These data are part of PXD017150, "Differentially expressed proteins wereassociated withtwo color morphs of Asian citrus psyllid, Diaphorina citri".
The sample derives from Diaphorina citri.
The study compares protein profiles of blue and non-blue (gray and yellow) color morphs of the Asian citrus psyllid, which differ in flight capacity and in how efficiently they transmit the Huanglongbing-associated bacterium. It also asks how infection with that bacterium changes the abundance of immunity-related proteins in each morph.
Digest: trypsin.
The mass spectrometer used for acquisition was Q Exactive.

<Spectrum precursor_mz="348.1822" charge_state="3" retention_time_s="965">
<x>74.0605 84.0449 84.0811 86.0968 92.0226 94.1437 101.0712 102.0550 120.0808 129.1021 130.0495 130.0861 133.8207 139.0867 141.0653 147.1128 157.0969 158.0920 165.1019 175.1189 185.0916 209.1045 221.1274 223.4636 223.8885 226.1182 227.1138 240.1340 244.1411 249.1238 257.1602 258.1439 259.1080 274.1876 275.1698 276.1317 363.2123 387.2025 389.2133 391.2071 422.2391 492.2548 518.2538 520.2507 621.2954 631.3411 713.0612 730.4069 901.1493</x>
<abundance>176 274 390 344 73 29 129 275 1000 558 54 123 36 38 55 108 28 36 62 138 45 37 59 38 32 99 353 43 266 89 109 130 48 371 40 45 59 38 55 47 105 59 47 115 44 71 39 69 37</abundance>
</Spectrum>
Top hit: SRFETFQK (0.99)
Calculated mass: 1041.5243 Da
Precursor mass error: +0.4 ppm
Intensity explained: 67%
Cleavages seen: 6 of 7
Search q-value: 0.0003
Protein: Troponin T isoform X5 (LOC103514096, A0A3Q0J3F5)
Organism: Diaphorina citri
Fragment ions:
74.0605 → y1(2+)
84.0449 → imm. E-H2O
84.0811 → imm. K-NH3
101.0712 → imm. Q
102.0550 → imm. E
120.0808 → imm. F
129.1021 → y1-H2O
130.0861 → y1-NH3
147.1128 → y1
227.1138 → b2-NH3
244.1411 → b2
257.1602 → y2-H2O
258.1439 → y2-NH3
275.1698 → y2
363.2123 → a3
391.2071 → b3
422.2391 → y3
492.2548 → a4
520.2507 → b4
621.2954 → b5